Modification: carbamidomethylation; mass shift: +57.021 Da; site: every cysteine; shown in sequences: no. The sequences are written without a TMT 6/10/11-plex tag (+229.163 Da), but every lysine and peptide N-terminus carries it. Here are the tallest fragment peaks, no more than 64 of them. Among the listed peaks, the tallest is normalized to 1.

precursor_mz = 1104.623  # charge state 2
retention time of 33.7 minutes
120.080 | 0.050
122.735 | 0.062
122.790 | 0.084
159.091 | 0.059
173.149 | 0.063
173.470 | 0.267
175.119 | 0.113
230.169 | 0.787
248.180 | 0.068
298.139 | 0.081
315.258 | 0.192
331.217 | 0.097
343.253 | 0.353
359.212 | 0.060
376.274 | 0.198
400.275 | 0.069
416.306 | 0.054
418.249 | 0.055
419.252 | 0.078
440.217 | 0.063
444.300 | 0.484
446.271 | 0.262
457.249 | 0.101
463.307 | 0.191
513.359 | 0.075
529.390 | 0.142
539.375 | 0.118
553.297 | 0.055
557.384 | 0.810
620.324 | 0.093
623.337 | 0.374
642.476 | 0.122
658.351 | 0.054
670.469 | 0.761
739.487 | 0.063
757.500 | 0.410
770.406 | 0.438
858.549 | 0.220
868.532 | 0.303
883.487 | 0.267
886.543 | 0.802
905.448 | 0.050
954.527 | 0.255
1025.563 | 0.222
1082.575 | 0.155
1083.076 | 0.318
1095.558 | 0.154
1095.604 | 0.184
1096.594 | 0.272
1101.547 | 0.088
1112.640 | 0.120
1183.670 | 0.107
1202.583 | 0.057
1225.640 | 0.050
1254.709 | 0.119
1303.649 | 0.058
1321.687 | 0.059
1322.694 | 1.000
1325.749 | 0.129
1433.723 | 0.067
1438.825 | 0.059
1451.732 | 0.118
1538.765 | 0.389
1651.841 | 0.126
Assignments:
m/z 376.27: y1 +K
m/z 463.31: y2 +S
m/z 623.34: y3 +C
m/z 770.41: y4 +F
m/z 883.49: y5 +L
m/z 954.53: y6 +A
m/z 1025.56: y7 +A
m/z 1096.59: y8 +A
m/z 1225.64: y9 +E
m/z 1322.69: y10 +P
m/z 1451.73: y11 +E
m/z 1538.77: y12 +S
m/z 1651.84: y13 +I
m/z 343.25: b1 +L
m/z 444.30: b2 +T
m/z 557.38: b3 +L
m/z 670.47: b4 +I
m/z 757.50: b5 +S
m/z 886.54: b6 +E
m/z 1112.64: b8 +PE
m/z 1183.67: b9 +A
m/z 1254.71: b10 +A
m/z 1325.75: b11 +A
m/z 1438.83: b12 +L
m/z 1433.72: y11-H2O
m/z 539.38: b3-H2O
m/z 739.49: b5-H2O
m/z 868.53: b6-H2O
m/z 315.26: a1
m/z 416.31: a2
m/z 529.39: a3
m/z 642.48: a4
m/z 858.55: a6
m/z 1095.60: p-H2O++
m/z 298.14: int. PEA
m/z 553.30: int. PEAAAL
m/z 120.08: immonium F
m/z 230.17: cleaved tag
Putative IDs:
- LTLISEPEAAALFCSK [99%]
Molecular formula: C94[13C]8H168N20[15N]2O29S
Calculated mass: 2207.2277 Da
Share of listed intensity explained: 80%
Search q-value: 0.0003
Precursor neutral mass: 2207.231 Da

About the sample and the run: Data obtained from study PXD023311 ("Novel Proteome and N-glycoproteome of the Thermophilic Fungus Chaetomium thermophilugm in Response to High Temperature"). Origin (species): Thermochaetoides thermophila. Experimental condition: strain: CGMCC 3.17990; material: mycelium; medium: CCM medium; time: 3 days growth; temperature: 30, 50 and 55 °C mixed in one TMT set; fraction: 13. The protease used was trypsin. Setup: Q Exactive Plus, HCD.